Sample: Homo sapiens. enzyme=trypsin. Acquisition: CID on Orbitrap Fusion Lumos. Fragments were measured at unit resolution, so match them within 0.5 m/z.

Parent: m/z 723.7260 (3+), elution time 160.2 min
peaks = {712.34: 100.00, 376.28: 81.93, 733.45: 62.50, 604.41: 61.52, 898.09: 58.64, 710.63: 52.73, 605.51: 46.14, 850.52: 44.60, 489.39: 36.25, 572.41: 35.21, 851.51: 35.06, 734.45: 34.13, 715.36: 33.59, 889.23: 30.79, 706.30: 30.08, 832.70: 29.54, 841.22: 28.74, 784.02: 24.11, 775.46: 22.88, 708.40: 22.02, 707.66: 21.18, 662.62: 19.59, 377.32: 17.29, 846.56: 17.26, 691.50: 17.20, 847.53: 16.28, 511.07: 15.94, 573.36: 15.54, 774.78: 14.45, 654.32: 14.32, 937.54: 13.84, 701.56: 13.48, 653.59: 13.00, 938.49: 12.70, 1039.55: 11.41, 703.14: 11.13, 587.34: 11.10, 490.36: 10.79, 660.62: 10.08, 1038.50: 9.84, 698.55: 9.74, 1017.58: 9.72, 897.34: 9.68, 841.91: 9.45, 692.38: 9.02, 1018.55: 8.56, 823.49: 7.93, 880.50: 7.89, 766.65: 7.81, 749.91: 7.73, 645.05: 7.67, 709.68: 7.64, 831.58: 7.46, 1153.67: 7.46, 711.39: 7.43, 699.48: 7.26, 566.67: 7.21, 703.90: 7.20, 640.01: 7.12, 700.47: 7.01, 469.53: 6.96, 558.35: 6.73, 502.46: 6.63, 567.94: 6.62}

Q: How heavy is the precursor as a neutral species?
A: Subtract 1.00728 from the m/z and multiply the result by 3: 2168.156 Da.

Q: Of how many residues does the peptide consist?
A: 16 residues.

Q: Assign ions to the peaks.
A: {"376.28": "y1", "377.32": "y1 13C", "489.39": "y2", "490.36": "y2 13C", "567.94": "b9-H2O++", "572.41": "b4", "573.36": "b4 13C", "587.34": "y3-NH3", "604.41": "y3", "653.59": "b11-H2O++", "660.62": "y10++", "662.62": "b11++", "691.50": "a5", "733.45": "y4", "734.45": "y4 13C", "841.22": "b14++", "846.56": "y5", "850.52": "b6", "897.34": "b15++", "937.54": "b7", "1017.58": "y7", "1038.50": "b8"}

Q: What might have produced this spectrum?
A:
#1 [TMT6plex]-ATGLFMSTNGNLEDLK[TMT6plex] (confidence 99%)